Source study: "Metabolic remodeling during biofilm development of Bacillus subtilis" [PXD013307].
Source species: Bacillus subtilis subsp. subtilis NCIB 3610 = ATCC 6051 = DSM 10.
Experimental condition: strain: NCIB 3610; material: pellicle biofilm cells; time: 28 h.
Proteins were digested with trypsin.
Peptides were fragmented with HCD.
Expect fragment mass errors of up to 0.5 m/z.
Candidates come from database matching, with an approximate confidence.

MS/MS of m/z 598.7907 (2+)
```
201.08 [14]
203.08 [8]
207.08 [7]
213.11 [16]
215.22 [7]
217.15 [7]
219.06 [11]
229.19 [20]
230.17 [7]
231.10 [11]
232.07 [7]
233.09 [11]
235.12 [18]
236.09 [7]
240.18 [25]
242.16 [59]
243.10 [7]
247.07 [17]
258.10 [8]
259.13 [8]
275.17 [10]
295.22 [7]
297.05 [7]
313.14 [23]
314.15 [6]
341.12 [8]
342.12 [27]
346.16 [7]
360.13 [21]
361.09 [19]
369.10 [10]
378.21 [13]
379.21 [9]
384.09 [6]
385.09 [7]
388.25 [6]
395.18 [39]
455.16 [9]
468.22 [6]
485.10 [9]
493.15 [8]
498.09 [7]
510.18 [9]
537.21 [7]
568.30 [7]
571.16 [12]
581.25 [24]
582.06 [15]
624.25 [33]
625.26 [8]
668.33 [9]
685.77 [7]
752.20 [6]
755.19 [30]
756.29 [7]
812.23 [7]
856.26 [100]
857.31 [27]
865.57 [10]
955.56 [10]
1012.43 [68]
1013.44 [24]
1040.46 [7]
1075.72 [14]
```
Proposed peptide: ALGVTMNDYGR
Assignment confidence: very strong
Modified residues: none
Formula: C50H81N15O17S
Precursor error: +1.1 ppm
Intensity explained: 47%
Backbone bonds with an ion: 7 of 10
Peaks accounted for: 242.16 b3+, 313.14 a4+ or y5++, 341.12 b4+, 378.21 y6++ or y3-NH3+, 395.18 y3+, 493.15 y4-NH3+, 510.18 y4+, 624.25 y5+, 625.26 y5+ isotope, 755.19 y6+, 756.29 y6+ isotope, 856.26 y7+, 857.31 y7+ isotope, 1012.43 y9+, 1013.44 y9+ isotope